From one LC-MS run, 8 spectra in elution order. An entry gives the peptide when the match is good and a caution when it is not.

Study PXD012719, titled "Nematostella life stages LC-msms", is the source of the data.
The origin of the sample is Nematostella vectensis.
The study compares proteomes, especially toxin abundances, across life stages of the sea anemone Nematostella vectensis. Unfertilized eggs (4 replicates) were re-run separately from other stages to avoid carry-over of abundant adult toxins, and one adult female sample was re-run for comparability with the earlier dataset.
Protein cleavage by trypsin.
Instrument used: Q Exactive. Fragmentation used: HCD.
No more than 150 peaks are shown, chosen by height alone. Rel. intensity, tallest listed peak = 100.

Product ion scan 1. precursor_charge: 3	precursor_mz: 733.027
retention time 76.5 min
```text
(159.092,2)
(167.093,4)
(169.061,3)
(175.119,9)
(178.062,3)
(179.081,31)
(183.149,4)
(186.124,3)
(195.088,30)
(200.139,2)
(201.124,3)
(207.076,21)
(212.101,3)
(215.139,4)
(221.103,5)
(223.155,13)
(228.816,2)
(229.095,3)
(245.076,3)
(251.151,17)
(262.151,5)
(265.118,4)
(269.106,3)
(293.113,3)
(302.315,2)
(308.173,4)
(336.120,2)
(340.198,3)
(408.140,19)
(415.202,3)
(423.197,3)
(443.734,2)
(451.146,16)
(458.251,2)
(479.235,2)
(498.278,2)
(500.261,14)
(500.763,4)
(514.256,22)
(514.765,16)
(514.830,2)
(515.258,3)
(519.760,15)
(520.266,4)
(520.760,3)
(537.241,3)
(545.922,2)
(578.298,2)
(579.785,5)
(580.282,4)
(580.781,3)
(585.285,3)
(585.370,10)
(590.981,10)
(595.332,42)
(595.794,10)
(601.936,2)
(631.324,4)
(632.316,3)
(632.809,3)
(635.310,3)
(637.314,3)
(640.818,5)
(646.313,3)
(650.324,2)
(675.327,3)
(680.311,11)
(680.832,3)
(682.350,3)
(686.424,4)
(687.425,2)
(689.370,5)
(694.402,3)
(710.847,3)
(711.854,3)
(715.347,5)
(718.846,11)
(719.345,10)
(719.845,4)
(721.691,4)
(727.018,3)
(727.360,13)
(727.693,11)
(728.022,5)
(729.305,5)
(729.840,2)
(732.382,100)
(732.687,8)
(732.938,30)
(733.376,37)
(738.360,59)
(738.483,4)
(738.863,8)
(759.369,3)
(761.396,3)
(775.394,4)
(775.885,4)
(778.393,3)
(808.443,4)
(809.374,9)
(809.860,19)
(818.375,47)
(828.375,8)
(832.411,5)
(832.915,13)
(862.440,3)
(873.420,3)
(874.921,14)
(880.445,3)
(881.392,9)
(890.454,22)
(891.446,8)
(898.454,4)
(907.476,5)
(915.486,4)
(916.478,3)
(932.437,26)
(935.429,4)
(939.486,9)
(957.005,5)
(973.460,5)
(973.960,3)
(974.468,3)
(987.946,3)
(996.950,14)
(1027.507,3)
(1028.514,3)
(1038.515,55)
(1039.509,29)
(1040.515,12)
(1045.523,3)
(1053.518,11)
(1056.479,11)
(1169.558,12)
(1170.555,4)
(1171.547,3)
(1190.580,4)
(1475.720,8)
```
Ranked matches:
1. HLENWPLHMPIVC(cam)HAEGR isolated at M+1, 85%
2. none of these, 15%
Theoretical neutral mass: 2195.0517 Da | Precursor neutral mass: 2196.059 Da (M+1 peak) | Stretches of unproven order: H1-L2, E3-W5, P6-L7, P10-I11, C13-G17
Identified fragments:
175.12,y1
729.31,y6
828.38,y7
1038.52,y9
519.76,y9 2+
1169.56,y10
585.29,y10 2+
973.46,y16 2+
251.15,b2
680.31,b5
890.45,b7
1027.51,b8
514.26,b8 2+
579.79,b9 2+
415.20,y4-NH3
759.37,b6-H2O
873.42,b7-NH3
223.16,a2
727.02,parent-NH3 3+
732.69,parent 3+
159.09,imm. W
580.28,b9 2+ M+1
580.78,b9 2+ M+2
973.96,y16 2+ M+1
974.47,y16 2+ M+2
1028.51,b8 M+1
1039.51,y9 M+1
1040.52,y9 M+2
1170.56,y10 M+1

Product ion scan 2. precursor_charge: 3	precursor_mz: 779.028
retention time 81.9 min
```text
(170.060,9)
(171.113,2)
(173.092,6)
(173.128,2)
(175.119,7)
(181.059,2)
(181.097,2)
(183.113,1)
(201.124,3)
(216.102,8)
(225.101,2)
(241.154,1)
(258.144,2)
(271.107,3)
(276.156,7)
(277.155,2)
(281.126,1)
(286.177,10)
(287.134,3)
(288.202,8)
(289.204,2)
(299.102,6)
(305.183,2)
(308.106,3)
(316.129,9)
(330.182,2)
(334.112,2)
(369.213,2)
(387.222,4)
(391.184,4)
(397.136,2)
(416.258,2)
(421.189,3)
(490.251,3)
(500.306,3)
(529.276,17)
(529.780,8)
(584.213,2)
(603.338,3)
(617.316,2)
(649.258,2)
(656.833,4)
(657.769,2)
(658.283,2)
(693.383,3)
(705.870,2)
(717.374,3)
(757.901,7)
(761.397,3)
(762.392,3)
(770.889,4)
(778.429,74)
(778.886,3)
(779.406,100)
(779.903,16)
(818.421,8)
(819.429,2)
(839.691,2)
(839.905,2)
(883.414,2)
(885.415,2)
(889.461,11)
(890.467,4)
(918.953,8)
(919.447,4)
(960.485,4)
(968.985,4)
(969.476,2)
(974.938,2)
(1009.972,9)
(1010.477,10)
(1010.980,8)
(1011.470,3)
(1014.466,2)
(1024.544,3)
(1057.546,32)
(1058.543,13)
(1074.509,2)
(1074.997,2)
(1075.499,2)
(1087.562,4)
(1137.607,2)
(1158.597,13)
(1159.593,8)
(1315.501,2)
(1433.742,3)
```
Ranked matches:
1. WEAGC(cam)RPDGTDSIASQIVDEK isolated at M+1, 90%
Theoretical neutral mass: 2333.0594 Da | Protein match: Diphosphomevalonate decarboxylase (NEMVEDRAFT_v1g118942, A7SHV3) | Precursor neutral mass: 2334.062 Da (M+1 peak) | Stretches of unproven order: A3-I13, S15-Q16, E20-K21
Identified fragments:
276.16,y2
391.18,y3
490.25,y4
603.34,y5
818.42,y7
889.46,y8
1009.97,y19 2+
1074.51,y20 2+
316.13,b2
258.14,y2-H2O
1315.50,b12-NH3
657.77,b12-H2O 2+
287.13,int ASQ
819.43,y7 M+1
890.47,y8 M+1
1010.48,y19 2+ M+1
1010.98,y19 2+ M+2

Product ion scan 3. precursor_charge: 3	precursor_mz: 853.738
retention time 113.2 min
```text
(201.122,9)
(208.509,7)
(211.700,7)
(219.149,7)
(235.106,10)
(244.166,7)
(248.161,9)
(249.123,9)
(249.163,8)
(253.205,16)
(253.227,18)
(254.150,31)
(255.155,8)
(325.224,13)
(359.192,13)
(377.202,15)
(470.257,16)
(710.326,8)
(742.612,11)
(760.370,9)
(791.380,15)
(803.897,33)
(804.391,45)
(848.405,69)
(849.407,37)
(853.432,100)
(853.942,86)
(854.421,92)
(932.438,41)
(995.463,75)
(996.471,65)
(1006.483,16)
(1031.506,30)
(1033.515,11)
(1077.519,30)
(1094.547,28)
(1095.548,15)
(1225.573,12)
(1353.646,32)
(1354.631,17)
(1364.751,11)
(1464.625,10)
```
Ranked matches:
1. KNMLQDMAVSTGGMVFGDDAIETK isolated at M+1, 90%
Theoretical neutral mass: 2557.1862 Da | Protein match: Heat shock protein 60 (NEMVEDRAFT_v1g178049, A7RHS7) | Precursor neutral mass: 2558.192 Da (M+1 peak) | Stretches of unproven order: K1-A8, S10-G13, D18-I21, T23-K24
Identified fragments:
248.16,y2
377.20,y3
791.38,y7
848.41,y8
995.46,y9
1094.55,y10
1225.57,y11
932.44,b8
1031.51,b9
359.19,y3-H2O
1077.52,y10-NH3
849.41,y8 M+1
996.47,y9 M+1
1095.55,y10 M+1

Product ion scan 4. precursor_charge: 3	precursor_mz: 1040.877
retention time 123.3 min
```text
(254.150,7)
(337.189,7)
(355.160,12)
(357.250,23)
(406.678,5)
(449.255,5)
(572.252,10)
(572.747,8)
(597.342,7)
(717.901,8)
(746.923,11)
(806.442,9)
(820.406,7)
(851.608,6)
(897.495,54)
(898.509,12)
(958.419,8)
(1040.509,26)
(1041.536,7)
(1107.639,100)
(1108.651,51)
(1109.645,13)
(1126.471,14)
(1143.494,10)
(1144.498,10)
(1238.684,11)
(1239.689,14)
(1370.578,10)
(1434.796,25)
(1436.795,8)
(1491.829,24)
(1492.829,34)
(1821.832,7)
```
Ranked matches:
1. QGDSEAADLANAVQLQGPVM(ox)PIPQESVPIK isolated at M+2, 35%
2. QGDSEAADLANAVQLQGP(ox)VMPIPQESVPIK isolated at M+2, 20%
3. none of these, 45%
Same sequence; the site is what is uncertain.
Precursor neutral mass: 3119.609 Da (M+2 peak)
Identified fragments, taking the likeliest candidate:
357.25,y3
897.50,y8
449.26,y8 2+
1107.64,y10
958.42,b10
1143.49,b12
1126.47,b12-NH3
254.15,int GPV
355.16,int PQE
1108.65,y10 M+1
1144.50,b12 M+1

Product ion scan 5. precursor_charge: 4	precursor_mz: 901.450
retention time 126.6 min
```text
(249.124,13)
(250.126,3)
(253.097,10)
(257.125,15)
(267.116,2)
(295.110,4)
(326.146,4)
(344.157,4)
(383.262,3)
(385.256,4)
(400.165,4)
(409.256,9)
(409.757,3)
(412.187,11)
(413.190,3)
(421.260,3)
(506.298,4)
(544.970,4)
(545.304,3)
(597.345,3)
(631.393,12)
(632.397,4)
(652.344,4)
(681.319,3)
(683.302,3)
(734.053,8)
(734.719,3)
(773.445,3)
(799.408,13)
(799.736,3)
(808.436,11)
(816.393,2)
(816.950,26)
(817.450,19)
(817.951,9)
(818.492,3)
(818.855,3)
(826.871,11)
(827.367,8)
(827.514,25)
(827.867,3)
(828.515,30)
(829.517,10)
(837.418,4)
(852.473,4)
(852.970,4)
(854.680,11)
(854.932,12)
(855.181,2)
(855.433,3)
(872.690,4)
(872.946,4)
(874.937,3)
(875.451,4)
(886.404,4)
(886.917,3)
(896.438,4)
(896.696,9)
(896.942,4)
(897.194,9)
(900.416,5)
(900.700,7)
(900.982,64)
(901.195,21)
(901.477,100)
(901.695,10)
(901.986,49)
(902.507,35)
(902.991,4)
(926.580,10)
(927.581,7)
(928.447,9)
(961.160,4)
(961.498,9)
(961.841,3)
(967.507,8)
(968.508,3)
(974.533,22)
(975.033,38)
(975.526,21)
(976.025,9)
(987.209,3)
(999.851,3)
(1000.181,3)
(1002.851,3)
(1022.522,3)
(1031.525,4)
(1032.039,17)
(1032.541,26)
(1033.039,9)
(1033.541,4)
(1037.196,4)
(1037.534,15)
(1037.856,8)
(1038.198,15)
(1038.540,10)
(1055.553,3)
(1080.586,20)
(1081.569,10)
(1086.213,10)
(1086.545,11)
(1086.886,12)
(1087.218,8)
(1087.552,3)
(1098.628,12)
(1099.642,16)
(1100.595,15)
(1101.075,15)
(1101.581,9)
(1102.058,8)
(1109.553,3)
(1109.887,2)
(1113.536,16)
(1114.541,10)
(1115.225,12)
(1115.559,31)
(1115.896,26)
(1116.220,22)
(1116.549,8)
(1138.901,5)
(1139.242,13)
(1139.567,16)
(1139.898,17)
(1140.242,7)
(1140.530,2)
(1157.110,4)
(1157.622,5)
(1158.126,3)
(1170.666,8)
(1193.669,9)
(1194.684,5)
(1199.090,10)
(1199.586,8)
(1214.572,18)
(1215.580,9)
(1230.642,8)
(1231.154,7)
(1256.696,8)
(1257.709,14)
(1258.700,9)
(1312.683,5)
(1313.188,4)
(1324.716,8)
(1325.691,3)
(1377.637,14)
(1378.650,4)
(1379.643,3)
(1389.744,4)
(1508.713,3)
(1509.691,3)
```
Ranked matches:
1. NAASFNDEKYFIHDFPAPPVMYLDYLRPIR isolated at M+3, 85%
2. none of these, 15%
Theoretical neutral mass: 3598.7707 Da | Protein match: ATP-grasp domain-containing protein (NEMVEDRAFT_v1g237361, A7SLX8) | Precursor neutral mass: 3601.771 Da (M+3 peak) | Stretches of unproven order: N1-A2, N6-Y10, F15-P16, P18-D24, Y25-R27, P28-R30
Identified fragments:
385.26,y3
409.26,y6 2+
816.95,y13 2+
544.97,y13 3+
852.47,y14 2+
974.53,y16 2+
1032.04,y17 2+
734.05,y18 3+
1157.11,y19 2+
1230.64,y20 2+
1037.20,y25 3+
1086.21,y26 3+
1115.23,y27 3+
1138.90,y28 3+
257.13,b3
344.16,b4
826.87,b14 2+
808.44,y13-NH3 2+
326.15,b4-H2O
896.44,parent-NH3 4+
900.70,parent 4+
409.76,y6 2+ M+1
545.30,y13 3+ M+1
817.45,y13 2+ M+1
817.95,y13 2+ M+2
827.37,b14 2+ M+1
827.87,b14 2+ M+2
852.97,y14 2+ M+1
896.70,parent-NH3 4+ M+1
896.94,parent-NH3 4+ M+2
897.19,parent-NH3 4+ M+3
975.03,y16 2+ M+1
975.53,y16 2+ M+2
976.03,y16 2+ M+3
1032.54,y17 2+ M+1
1033.04,y17 2+ M+2
1033.54,y17 2+ M+3
1037.53,y25 3+ M+1
1086.55,y26 3+ M+1
1086.89,y26 3+ M+2
1087.22,y26 3+ M+3
1115.56,y27 3+ M+1
1115.90,y27 3+ M+2
1139.24,y28 3+ M+1
1139.57,y28 3+ M+2
1139.90,y28 3+ M+3
1231.15,y20 2+ M+1

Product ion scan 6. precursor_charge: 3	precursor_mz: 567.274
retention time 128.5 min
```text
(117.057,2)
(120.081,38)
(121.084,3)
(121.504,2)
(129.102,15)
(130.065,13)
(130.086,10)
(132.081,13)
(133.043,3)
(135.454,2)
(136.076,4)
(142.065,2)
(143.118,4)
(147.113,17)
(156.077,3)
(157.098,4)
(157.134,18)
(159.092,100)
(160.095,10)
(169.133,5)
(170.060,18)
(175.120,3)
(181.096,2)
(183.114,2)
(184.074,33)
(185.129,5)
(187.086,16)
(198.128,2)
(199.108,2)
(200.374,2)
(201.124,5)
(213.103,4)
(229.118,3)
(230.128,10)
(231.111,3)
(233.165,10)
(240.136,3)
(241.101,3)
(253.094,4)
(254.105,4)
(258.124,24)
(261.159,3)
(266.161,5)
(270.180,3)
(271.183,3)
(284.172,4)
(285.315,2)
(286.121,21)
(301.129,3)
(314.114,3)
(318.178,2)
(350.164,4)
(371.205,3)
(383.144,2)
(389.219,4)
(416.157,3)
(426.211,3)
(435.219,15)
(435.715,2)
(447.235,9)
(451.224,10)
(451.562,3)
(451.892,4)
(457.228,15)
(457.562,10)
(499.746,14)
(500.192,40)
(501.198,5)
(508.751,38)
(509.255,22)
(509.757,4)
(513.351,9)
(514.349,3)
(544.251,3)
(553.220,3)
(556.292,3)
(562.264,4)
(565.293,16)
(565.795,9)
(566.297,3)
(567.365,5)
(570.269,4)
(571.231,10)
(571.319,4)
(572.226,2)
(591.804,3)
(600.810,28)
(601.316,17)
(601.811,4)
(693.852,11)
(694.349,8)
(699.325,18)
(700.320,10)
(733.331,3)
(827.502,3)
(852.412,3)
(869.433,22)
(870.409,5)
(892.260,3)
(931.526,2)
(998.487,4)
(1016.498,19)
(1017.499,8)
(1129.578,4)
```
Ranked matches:
1. C(pyrocam)GIWAIFGIHDYHK, 70%
2. none of these, 30%
Precursor neutral mass: 1698.800 Da
Identified fragments:
147.11,y1
284.17,y2
447.24,y3
562.26,y4
699.33,y5
350.16,y5 2+
869.43,y7
435.22,y7 2+
1016.50,y8
508.75,y8 2+
1129.58,y9
565.29,y9 2+
600.81,y10 2+
693.85,y11 2+
314.11,b3
500.19,b4
571.23,b5
129.10,y1-H2O
130.09,y1-NH3
266.16,y2-H2O
544.25,y4-H2O
852.41,y7-NH3
426.21,y7-H2O 2+
998.49,y8-H2O
499.75,y8-H2O 2+
556.29,y9-H2O 2+
591.80,y10-H2O 2+
553.22,b5-H2O
870.41,b8-H2O
286.12,a3
157.13,int AI-CO
185.13,int AI
230.13,int WA-CO
233.17,int IF-CO
253.09,int HD
258.12,int WA
261.16,int IF
301.13,int YH
318.18,int IFG
371.21,int IWA
389.22,int AIFG
416.16,int HDY
120.08,imm. F
136.08,imm. Y
159.09,imm. W
121.08,imm. F M+1
160.10,imm. W M+1
501.20,b4 M+1
509.26,y8 2+ M+1
509.76,y8 2+ M+2
565.80,y9 2+ M+1
566.30,y9 2+ M+2
601.32,y10 2+ M+1
694.35,y11 2+ M+1
1017.50,y8 M+1

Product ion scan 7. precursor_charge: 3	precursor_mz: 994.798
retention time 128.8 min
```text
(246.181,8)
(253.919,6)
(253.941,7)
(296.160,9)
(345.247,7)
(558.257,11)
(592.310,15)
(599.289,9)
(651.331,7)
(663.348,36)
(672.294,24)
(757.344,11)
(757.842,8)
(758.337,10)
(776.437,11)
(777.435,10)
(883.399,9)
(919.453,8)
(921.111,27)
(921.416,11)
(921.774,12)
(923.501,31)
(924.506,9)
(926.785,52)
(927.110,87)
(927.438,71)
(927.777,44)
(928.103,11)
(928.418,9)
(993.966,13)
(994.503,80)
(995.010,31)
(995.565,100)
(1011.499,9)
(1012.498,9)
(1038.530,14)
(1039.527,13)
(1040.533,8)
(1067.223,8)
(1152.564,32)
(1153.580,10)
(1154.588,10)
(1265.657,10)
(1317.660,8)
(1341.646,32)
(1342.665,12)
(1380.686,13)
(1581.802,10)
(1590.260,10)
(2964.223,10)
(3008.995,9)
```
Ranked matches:
1. SDPPTFDNPNKWSNDLNDFLASC(cam)VVK isolated at M+2, 55%
2. SDPPTFDN(deam)PNKWSNDLNDFLASC(cam)VVK isolated at M+1, 15%
3. SDPPTFDNPN(deam)KWSNDLNDFLASC(cam)VVK isolated at M+1, 15%
4. SDPPTFDNPNKWSN(deam)DLNDFLASC(cam)VVK isolated at M+1, 10%
Deamidation and a 13C precursor both add about 1 Da.
Protein match: Protein kinase domain-containing protein (NEMVEDRAFT_v1g82599, A7RIM4) | Precursor neutral mass: 2981.372 Da (M+2 peak)
Identified fragments, taking the likeliest candidate:
246.18,y2
345.25,y3
592.31,y5
663.35,y6
776.44,y7
923.50,y8
1038.53,y9
1152.56,y10
1265.66,y11
1380.69,y12
296.16,int PPT
558.26,int PPTFD
672.29,int PPTFDN
777.44,y7 M+1
924.51,y8 M+1
1039.53,y9 M+1
1040.53,y9 M+2

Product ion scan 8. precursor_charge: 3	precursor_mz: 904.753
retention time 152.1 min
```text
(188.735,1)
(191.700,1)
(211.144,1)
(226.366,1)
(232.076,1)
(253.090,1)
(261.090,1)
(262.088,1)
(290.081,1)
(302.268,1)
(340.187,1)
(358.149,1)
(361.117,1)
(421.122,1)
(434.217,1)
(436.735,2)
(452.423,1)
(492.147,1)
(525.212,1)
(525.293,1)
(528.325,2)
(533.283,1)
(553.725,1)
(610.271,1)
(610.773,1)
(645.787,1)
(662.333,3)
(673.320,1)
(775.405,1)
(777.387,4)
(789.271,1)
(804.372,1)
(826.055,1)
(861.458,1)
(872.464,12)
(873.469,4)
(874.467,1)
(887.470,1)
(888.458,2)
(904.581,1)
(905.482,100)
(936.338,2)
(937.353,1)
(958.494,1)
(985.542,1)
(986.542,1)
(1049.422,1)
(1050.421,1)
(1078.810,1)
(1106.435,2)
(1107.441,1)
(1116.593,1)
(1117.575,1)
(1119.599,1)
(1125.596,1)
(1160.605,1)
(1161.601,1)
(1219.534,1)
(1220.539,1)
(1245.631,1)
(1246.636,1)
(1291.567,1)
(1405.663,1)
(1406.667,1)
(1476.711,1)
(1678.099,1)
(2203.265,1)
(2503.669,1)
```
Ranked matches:
1. C(cam)ESDPEAFIGIAC(cam)EM(ox)IPLEVVC(cam)R isolated at M+1, 90%
Theoretical neutral mass: 2710.2111 Da | Protein match: PurE domain-containing protein (NEMVEDRAFT_v1g142804, A7T273) | Precursor neutral mass: 2711.237 Da (M+1 peak) | Stretches of unproven order: C1-E2, S3-D4, P5-A7, A12-M15, V21-R23
Identified fragments:
434.22,y3
533.28,y4
662.33,y5
775.41,y6
872.46,y7
436.74,y7 2+
985.54,y8
888.46,y15 2+
290.08,b2
492.15,b4
789.27,b7
936.34,b8
1049.42,b9
1106.44,b10
1219.53,b11
262.09,a2
211.14,int IP
232.08,int AC(cam)
340.19,int PLE
361.12,int AC(cam)E
873.47,y7 M+1
874.47,y7 M+2
986.54,y8 M+1
1050.42,b9 M+1
1107.44,b10 M+1
1220.54,b11 M+1